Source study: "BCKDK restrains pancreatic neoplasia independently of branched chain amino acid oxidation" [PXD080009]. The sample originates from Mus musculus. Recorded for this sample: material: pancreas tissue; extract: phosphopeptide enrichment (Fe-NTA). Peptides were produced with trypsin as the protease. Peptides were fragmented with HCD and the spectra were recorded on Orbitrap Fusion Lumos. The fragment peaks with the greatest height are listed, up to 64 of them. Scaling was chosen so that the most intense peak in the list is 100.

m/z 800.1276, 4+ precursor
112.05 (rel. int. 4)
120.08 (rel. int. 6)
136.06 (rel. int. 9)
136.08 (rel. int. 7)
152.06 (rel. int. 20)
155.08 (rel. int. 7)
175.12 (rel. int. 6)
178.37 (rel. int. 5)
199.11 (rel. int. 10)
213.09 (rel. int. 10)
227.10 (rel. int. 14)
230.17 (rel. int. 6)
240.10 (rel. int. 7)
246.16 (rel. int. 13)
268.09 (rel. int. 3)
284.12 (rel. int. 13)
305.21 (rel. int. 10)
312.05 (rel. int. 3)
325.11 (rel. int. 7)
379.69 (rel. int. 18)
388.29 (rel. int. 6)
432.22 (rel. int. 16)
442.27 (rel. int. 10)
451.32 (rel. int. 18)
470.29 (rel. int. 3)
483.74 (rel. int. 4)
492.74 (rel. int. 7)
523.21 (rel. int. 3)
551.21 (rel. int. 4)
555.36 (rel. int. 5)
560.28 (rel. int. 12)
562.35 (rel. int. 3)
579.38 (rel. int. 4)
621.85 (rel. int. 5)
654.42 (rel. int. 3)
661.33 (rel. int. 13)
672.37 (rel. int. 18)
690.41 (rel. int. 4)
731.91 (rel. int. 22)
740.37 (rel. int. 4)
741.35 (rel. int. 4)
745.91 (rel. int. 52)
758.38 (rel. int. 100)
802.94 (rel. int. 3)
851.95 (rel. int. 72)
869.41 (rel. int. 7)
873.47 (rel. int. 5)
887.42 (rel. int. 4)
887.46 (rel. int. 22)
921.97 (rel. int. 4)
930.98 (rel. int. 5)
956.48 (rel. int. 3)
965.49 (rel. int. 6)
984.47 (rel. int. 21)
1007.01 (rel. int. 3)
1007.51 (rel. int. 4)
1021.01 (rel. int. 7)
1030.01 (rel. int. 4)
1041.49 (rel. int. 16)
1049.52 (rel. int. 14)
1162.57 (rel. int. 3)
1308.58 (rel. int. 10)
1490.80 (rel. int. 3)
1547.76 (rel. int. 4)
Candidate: (tmtpro)-HIVERPYSGFPDASS(ph)EGPEPTQGEAR [0.65] / (tmtpro)-HIVERPYSGFPDAS(ph)SEGPEPTQGEAR [0.35]
Protein: Caveolae-associated protein 1 (Cavin1, O54724)
Position in protein: 7-32
Protein's organism: Mus musculus
Matched peaks, assuming the first: y1 = 175.12, y2 = 246.16, y4 = 432.22, y5 = 560.28, y6 = 661.33, y7 = 758.38, y7(2+) = 379.69, y8 = 887.42, y9 = 984.47, y9(2+) = 492.74, y10 = 1041.49, b1 = 442.27, b2 = 555.36, b3 = 654.42, b5(2+) = 470.29, b9(2+) = 672.37, b10 = 1490.80, b10(2+) = 745.91, b12(2+) = 851.95, b13(2+) = 887.46, b14(2+) = 930.98, y7-18 = 740.37, y7-17 = 741.35, y8-18 = 869.41, y9-18(2+) = 483.74, b14-18(2+) = 921.97, b15-98(2+) = 965.49, b16-98(2+) = 1030.01, GP internal = 155.08, PT internal = 199.11, PD internal = 213.09, PE internal = 227.10, PDA internal = 284.12, immonium F = 120.08, immonium Y = 136.08, tag ion = 305.21